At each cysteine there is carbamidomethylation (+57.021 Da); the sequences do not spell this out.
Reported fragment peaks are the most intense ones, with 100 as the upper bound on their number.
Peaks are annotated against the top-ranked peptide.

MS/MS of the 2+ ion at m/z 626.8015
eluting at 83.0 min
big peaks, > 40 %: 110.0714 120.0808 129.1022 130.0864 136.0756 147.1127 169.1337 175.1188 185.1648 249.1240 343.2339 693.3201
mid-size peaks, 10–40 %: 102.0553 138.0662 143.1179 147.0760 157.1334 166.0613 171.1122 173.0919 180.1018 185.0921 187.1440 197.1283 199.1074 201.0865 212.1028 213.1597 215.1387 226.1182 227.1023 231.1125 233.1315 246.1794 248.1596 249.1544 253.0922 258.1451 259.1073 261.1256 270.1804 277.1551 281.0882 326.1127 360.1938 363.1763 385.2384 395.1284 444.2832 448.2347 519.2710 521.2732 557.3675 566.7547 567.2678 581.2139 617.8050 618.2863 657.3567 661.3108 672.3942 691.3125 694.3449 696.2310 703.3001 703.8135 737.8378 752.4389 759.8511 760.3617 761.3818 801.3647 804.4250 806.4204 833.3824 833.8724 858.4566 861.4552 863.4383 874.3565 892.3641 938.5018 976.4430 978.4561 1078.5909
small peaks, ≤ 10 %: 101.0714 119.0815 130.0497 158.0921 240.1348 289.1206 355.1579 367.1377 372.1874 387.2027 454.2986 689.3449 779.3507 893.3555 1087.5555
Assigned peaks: 147.1127 = y1+ +K, 246.1794 = y2+ +V, 343.2339 = y3+ +P, 444.2832 = y4+ +T, 557.3675 = y5+ +L, 672.3942 = y6+ +D, 858.4566 = y7+ +W, 1087.5555 = y9+ +DN, 166.0613 = b1+ +[Formyl]-H, 281.0882 = b2+ +D, 395.1284 = b3+ +N, 581.2139 = b4+ +W, 696.2310 = b5+ +D, 129.1022 = y1-H2O+, 130.0864 = y1-NH3+, 270.1804 = y5-H2O++, 892.3641 = b7-H2O+, 893.3555 = b7-NH3+, 138.0662 = a1+, 253.0922 = a2+, 367.1377 = a3+, 617.8050 = precursor-H2O++, 618.2863 = precursor-NH3++, 110.0714 = imm. H
Candidate: [Formyl]-HDNWDLTPVK
Reliability: 85%
Next best: n/a
PTMs: formylation on the N-terminus; Theoretical neutral mass: 1251.5884 Da; Precursor mass error: +0.0 ppm; Intensity explained: 32%; Cleavages seen: 9 of 9; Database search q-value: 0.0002; Taxon: Mus musculus; Order not fixed by the main ion series: none

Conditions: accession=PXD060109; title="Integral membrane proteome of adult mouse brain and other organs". Sample: Mus musculus. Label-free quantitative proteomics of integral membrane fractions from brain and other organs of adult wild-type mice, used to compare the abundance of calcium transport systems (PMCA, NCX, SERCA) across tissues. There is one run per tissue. Proteolysis: trypsin.